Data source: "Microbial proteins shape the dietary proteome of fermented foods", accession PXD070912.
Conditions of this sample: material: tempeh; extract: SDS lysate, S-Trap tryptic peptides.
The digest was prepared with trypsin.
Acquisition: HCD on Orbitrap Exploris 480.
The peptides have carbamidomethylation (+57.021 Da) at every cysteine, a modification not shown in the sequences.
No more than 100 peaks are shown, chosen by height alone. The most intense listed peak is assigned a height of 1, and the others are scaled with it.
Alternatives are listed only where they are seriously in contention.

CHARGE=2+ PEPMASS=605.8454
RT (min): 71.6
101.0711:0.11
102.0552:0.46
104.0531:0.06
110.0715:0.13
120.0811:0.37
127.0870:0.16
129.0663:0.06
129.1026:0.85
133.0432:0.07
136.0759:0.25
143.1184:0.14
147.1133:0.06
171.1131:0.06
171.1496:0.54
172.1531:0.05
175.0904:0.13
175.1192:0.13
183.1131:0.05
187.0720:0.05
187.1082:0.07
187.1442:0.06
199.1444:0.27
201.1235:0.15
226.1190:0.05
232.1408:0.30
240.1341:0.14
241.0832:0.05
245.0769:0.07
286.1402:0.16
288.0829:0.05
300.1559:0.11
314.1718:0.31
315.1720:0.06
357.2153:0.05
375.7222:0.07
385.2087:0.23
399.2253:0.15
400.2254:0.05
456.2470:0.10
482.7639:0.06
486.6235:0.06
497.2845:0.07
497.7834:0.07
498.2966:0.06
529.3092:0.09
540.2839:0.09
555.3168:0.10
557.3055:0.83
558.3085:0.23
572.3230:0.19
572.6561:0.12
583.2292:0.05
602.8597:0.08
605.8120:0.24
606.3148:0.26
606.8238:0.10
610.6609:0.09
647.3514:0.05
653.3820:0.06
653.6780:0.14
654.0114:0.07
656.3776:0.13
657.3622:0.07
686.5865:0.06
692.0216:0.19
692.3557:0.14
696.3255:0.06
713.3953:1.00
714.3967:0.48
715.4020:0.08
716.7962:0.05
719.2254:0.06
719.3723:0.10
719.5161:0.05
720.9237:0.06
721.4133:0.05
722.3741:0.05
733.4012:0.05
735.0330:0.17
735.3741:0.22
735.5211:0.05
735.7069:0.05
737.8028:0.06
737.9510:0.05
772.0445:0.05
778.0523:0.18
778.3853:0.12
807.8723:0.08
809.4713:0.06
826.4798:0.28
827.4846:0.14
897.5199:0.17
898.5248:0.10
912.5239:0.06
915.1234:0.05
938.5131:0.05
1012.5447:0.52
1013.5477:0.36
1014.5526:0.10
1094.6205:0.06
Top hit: VVDALGVPIDGR
Chance of being right: 99%
Other candidates: nothing close
PTMs: none | Chemical formula: C53H91N15O17 | Explained intensity: 47% | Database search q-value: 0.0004 | Residues the ladder does not order: P8-D10
Assignments:
* 171.15 = a2
* 172.15 = a2 isotope
* 175.12 = y1
* 199.14 = b2
* 232.14 = y2
* 286.14 = int. VDA
* 300.16 = int. DAL
* 314.17 = b3
* 315.17 = b3 isotope
* 357.22 = a4
* 385.21 = b4
* 399.23 = int. VDAL
* 400.23 = int. VDAL isotope
* 498.30 = b5
* 540.28 = y5-NH3
* 555.32 = b6
* 557.31 = y5
* 558.31 = y5 isotope
* 656.38 = y6
* 713.40 = y7
* 714.40 = y7 isotope
* 715.40 = y7 2nd isotope
* 826.48 = y8
* 827.48 = y8 isotope
* 897.52 = y9
* 898.52 = y9 isotope
* 1012.54 = y10
* 1013.55 = y10 isotope
* 1014.55 = y10 2nd isotope